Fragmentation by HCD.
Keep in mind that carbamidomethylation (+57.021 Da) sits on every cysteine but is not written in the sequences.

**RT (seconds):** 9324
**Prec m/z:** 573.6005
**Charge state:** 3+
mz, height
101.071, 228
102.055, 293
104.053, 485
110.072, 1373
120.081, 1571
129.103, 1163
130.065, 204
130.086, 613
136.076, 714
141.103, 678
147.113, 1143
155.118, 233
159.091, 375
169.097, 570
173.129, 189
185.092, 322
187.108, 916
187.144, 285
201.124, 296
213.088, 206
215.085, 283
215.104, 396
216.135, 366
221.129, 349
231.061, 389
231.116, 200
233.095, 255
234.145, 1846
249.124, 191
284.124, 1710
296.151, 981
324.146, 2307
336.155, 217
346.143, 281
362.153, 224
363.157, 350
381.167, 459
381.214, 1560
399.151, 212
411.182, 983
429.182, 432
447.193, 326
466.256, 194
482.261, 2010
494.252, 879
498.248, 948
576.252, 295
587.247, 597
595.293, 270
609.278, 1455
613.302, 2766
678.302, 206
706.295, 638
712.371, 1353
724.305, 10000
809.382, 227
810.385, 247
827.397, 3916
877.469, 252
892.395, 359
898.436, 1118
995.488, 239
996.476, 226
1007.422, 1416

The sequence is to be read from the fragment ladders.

Precursor m/z 573.6005, charge 3+, neutral mass 1717.780 Da.

y series, C-terminal end first, starting from the mass of water plus a proton (19.018):
y1 147.113: +128.095 = K
y2 234.145: +87.032 = S
y3 381.214: +147.069 = F
y4 482.261: +101.047 = T
y5 613.302: +131.041 = M
y6 712.371: +99.069 = V
y7 827.397: +115.026 = D
y8 898.436: +71.039 = A
y9 995.488: +97.052 = P
Beyond the last y ion, up to the whole peptide (MH+): 723.30 = a gap that this step does not resolve

b ions: N-terminus first, starting mass one proton (1.007):
b2 324.146: +323.139 = perhaps H + W (order unknown)
b3 381.167: +57.021 = G
b4 494.252: +113.085 = L/I
b5 609.278: +115.026 = D
b6 724.305: +115.027 = D
b8 892.395: +168.090 = perhaps A + P (order unknown)
b9 1007.422: +115.027 = D

Together the steps give {323.139}GLDDPADVMTFSK, with each open stretch written as its mass. Mass does not tell L from I, so L stands for either.

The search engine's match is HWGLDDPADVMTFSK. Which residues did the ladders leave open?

323.139 Da is HW, whose residues add up to 323.138.
Calculated mass 1717.777 Da; observed 1717.780 Da.

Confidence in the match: 99%
Labelled peaks:
724.305: b(6)
827.397: y(7)
613.302: y(5)
324.146: b(2)
482.261: y(4)
234.145: y(2)
284.124: internal-DPA
120.081: immonium F
381.214: y(3)
609.278: b(5)
1007.422: b(9)
110.072: immonium H
712.371: y(6)
129.103: y(1)-H2O
147.113: y(1)
898.436: y(8)
411.182: b(7)++
296.151: a(2)
498.248: y(9)++
187.108: internal-DV-CO
494.252: b(4)
141.103: internal-PA-CO
706.295: b(6)-H2O
130.086: y(1)-NH3
169.097: internal-PA
104.053: immonium M
381.167: b(3)
215.104: internal-DV
231.061: internal-DD
159.091: immonium W
216.135: y(2)-H2O
892.395: b(8)
363.157: b(3)-H2O
221.129: internal-TF-CO
447.193: internal-DVMT
185.092: internal-DP-CO
215.085: internal-MT-H2O
346.143: internal-DVM
595.293: y(5)-H2O
233.095: internal-MT
995.488: y(9)
809.382: y(7)-H2O
336.155: internal-TFS
399.151: internal-DDPA
213.088: internal-DP
231.116: internal-VM
466.256: a(4)
249.124: internal-TF